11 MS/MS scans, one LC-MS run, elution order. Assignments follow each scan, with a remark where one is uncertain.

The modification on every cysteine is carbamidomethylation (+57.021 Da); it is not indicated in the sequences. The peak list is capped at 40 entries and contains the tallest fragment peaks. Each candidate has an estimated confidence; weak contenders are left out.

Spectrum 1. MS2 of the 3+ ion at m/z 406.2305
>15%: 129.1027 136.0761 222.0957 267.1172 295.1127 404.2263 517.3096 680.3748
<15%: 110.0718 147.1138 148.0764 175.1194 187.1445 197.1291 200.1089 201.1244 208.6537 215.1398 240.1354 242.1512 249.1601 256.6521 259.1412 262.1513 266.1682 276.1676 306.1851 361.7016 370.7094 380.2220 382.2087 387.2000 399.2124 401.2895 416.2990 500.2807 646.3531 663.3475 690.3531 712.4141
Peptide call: EKVTIDDLRK
Confidence: moderate
Also possible: VINSLASGAQTR [very weak]
Different peptides fit this precursor.
Measured neutral mass: 1215.670 Da
Annotated peaks, assuming the first: 129.1027 is y1-H2O | 147.1138 is y1 | 208.6537 is y3(2+) | 240.1354 is b2-H2O | 266.1682 is y4(2+) | 380.2220 is y6(2+) | 416.2990 is y3 | 646.3531 is y5

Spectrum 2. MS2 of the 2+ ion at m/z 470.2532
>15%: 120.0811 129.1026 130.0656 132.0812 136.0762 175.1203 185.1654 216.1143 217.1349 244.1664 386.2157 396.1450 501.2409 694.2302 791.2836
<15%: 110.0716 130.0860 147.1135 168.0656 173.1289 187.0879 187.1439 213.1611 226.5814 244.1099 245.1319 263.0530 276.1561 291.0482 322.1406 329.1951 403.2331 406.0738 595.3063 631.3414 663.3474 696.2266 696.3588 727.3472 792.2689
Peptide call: VLYM(+15.99)EIR
Confidence: strong
Error: +2.5 ppm; Measured neutral mass: 938.492 Da
Annotated peaks: 136.0762 is Y immonium | 175.1203 is y1 | 185.1654 is a2 | 213.1611 is b2 | 663.3474 is y5-CH4SO | 727.3472 is y5

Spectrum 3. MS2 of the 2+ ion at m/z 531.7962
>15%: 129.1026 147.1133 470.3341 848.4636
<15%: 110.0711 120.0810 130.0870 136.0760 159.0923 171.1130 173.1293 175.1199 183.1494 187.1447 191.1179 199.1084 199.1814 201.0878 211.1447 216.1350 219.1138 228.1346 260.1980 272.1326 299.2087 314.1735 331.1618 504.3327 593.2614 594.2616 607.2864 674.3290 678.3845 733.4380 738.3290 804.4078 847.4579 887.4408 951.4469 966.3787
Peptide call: SKDFDPLLK
Confidence: very strong
Error: +2.0 ppm; Measured neutral mass: 1061.578 Da
Annotated peaks: 120.0810 is F immonium | 129.1026 is y1-H2O | 130.0870 is y1-NH3 | 147.1133 is y1 | 199.1084 is b2-NH3 | 216.1350 is b2 | 260.1980 is y2 | 331.1618 is b3 | 470.3341 is y4 | 593.2614 is b5 | 847.4579 is y7
Likely interfering peptide: IGGVMIM(+15.99)GDR/2 at m/z 532.77, with 171.1130 is b2 | 175.1199 is y1 | 228.1346 is b3 | 607.2864 is y5 | 738.3290 is y6 | 951.4469 is y9

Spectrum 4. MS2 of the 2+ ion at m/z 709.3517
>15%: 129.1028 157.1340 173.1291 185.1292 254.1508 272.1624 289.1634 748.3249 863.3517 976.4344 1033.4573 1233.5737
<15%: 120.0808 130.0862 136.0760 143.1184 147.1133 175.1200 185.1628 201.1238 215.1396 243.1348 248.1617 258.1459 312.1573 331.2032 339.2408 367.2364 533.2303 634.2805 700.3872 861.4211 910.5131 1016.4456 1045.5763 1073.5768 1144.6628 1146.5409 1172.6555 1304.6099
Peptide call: LASIGLDNTEDNR
Confidence: very strong
Error: +3.1 ppm; Measured neutral mass: 1416.689 Da
Annotated peaks: 157.1340 is a2 | 173.1291 is int. SI-CO | 175.1200 is y1 | 185.1292 is b2 | 201.1238 is int. SI | 254.1508 is b3-H2O | 258.1459 is int. SIG | 272.1624 is b3 | 289.1634 is y2 | 367.2364 is b4-H2O | 533.2303 is y4 | 634.2805 is y5 | 748.3249 is y6 | 863.3517 is y7 | 976.4344 is y8 | 1033.4573 is y9 | 1146.5409 is y10 | 1233.5737 is y11 | 1304.6099 is y12

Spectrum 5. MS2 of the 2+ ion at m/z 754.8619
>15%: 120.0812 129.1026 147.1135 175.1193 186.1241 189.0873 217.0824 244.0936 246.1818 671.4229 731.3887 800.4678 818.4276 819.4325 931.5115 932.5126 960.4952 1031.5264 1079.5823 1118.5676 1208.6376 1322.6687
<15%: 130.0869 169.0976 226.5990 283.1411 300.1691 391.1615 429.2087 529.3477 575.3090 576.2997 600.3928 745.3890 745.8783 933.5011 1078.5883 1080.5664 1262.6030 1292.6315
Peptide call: SESSSACEAAAGLIR
Confidence: very strong
Error: +10.3 ppm; Measured neutral mass: 1507.709 Da
Annotated peaks: 175.1193 is y1 | 189.0873 is a2 | 217.0824 is b2 | 529.3477 is y5 | 671.4229 is y7 | 800.4678 is y8 | 960.4952 is y9 | 1031.5264 is y10 | 1118.5676 is y11 | 1292.6315 is y13

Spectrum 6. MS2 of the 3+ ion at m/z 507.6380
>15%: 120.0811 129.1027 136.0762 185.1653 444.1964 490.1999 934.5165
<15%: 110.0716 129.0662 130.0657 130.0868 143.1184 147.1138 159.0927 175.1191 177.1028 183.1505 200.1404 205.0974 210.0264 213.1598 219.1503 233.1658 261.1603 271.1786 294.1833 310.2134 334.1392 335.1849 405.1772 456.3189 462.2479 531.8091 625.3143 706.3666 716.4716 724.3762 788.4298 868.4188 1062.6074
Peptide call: VLFVKPLVYWTR
Confidence: very strong
Error: +0.4 ppm; Measured neutral mass: 1519.892 Da
Annotated peaks: 120.0811 is F immonium | 136.0762 is Y immonium | 159.0927 is W immonium | 175.1191 is y1 | 185.1653 is a2 | 213.1598 is b2 | 233.1658 is int. LF-CO | 261.1603 is int. LF | 310.2134 is int. PLV | 462.2479 is y3 | 531.8091 is y8(2+) | 625.3143 is y4 | 706.3666 is y5-H2O | 724.3762 is y5 | 934.5165 is y7 | 1062.6074 is y8

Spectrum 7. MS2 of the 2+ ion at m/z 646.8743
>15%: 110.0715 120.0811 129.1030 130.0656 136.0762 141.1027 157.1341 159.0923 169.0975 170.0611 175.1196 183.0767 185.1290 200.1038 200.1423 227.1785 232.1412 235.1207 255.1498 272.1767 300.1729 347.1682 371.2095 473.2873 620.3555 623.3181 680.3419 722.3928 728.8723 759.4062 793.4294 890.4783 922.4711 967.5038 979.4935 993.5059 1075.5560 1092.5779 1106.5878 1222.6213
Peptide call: LLVPAYGSFIGR
Confidence: strong
Error: +4.0 ppm; Measured neutral mass: 1291.734 Da
Annotated peaks: 120.0811 is F immonium | 136.0762 is Y immonium | 175.1196 is y1 | 227.1785 is b2 | 232.1412 is y2 | 967.5038 is y9

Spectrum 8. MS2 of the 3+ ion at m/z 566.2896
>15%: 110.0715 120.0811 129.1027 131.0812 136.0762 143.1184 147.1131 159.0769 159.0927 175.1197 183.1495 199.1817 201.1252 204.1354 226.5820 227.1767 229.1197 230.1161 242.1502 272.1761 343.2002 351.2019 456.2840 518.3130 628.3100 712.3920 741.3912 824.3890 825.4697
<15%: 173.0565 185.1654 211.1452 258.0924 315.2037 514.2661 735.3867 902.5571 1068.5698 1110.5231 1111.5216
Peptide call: MPLLEWFANEYKR
Confidence: weak
Measured neutral mass: 1695.847 Da
Annotated peaks: 120.0811 is F immonium | 136.0762 is Y immonium | 159.0927 is W immonium | 175.1197 is y1
Likely interfering peptide: TGALLLDGNTLNYFGK/3 at m/z 566.30, with 147.1131 is y1 | 159.0769 is b2 | 204.1354 is y2 | 343.2002 is b4 | 351.2019 is y3 | 456.2840 is b5 | 514.2661 is y4 | 628.3100 is y5 | 741.3912 is y6

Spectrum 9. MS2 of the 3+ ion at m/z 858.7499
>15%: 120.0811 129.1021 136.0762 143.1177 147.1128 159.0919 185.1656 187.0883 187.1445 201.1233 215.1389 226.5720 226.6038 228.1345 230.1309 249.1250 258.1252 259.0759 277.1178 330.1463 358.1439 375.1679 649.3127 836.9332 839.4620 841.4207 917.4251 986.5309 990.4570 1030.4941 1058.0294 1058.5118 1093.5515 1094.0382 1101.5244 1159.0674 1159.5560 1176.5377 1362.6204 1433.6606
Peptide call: (-17.03)-QM(+15.99)VQEGALTALASVADSSQEHFQK
Confidence: strong
Error: +8.2 ppm; Measured neutral mass: 2573.228 Da
Annotated peaks: 120.0811 is F immonium | 129.1021 is y1-H2O | 147.1128 is y1 | 259.0759 is b2 | 330.1463 is a3 | 358.1439 is b3 | 375.1679 is int. M(+15.99)VQ | 990.4570 is y8 | 1176.5377 is y10 | 1362.6204 is y12 | 1433.6606 is y13

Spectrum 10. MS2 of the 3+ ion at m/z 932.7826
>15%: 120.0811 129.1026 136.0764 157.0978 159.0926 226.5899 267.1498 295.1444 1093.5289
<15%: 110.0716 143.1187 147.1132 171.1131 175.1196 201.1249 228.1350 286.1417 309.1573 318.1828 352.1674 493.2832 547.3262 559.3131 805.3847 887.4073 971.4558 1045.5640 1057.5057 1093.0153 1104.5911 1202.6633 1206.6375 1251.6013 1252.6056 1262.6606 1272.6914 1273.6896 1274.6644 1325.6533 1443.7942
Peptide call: FFFGLATAPAHAEDDLDDAWLQFAK
Confidence: strong
Error: +1.0 ppm; Measured neutral mass: 2795.326 Da
Annotated peaks: 110.0716 is H immonium | 120.0811 is F immonium | 129.1026 is y1-H2O | 143.1187 is int. GL-CO | 147.1132 is y1 | 159.0926 is W immonium | 171.1131 is int. GL | 201.1249 is y2-NH3 | 267.1498 is a2 | 295.1444 is b2 | 318.1828 is int. FGL | 352.1674 is int. FFG | 493.2832 is y4 | 887.4073 is y15(2+) | 971.4558 is y17(2+) | 1057.5057 is y19(2+) | 1093.0153 is y20(2+) | 1093.5289 is y9 | 1251.6013 is y23(2+)

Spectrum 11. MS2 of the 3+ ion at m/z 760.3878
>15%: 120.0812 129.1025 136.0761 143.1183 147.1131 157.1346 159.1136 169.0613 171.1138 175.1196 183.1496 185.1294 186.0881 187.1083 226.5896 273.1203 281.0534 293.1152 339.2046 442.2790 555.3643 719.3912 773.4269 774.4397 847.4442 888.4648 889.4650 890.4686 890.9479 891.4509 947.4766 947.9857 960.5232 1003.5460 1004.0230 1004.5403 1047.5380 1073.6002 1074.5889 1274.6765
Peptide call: GQSLLEEIEREFEAATESLK
Confidence: strong
Error: +3.8 ppm; Measured neutral mass: 2278.142 Da
Annotated peaks: 120.0812 is F immonium | 129.1025 is y1-H2O | 147.1131 is y1 | 169.0613 is b2-NH3 | 186.0881 is b2 | 273.1203 is b3 | 719.3912 is y7 | 947.4766 is y16(2+) | 947.9857 is y16(2+)+i | 1004.0230 is y17(2+) | 1047.5380 is y18(2+)

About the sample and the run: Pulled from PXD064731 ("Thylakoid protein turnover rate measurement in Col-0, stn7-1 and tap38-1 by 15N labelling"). The sample derives from Arabidopsis thaliana. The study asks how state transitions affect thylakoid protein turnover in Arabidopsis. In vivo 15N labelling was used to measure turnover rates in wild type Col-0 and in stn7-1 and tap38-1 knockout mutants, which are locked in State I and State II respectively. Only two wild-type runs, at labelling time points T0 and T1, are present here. Sample conditions: strain: Col-0; genotype: wild type; treatment: 15N metabolic labelling. The sample was digested using trypsin. Tandem mass spectra were obtained on Orbitrap Exploris 240 by means of HCD fragmentation.